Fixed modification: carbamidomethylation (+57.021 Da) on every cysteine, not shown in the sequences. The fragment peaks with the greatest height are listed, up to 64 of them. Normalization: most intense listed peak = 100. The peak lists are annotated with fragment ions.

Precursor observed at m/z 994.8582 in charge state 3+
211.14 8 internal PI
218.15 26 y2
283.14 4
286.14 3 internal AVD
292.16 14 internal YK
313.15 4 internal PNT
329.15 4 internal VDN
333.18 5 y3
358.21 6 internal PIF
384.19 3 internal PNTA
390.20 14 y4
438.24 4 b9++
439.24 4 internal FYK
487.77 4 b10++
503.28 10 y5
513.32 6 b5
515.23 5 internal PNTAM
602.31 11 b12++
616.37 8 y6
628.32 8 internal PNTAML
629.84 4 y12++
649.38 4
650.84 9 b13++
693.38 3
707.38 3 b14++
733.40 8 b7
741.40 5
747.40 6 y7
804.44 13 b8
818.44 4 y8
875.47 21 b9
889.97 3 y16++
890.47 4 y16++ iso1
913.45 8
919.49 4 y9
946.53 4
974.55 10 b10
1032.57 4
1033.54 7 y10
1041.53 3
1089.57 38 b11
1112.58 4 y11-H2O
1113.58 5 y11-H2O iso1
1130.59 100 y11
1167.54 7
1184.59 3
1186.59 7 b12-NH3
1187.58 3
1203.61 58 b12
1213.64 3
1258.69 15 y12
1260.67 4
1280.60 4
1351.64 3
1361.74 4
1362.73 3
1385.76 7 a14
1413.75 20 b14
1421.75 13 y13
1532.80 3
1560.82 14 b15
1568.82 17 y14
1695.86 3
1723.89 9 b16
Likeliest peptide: RSLGVGYAAVDNPIFYKPNTAMLLGDAK via the M+1 peak (confidence 0.90)
PTMs: none; Theoretical neutral mass: 2980.5481 Da; Bonds covered: 21 of 27; From protein: NAD(P) transhydrogenase, mitochondrial (NNT, Q13423); Residues: 1043-1070; Species: Homo sapiens; Order taken from the database: R1-V5, G6-Y7, A27-K28

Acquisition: Sample source (organism): Homo sapiens. Recorded for this sample: material: cell line; strain: OVSAHO. For digestion, trypsin was used. Frag. method: HCD.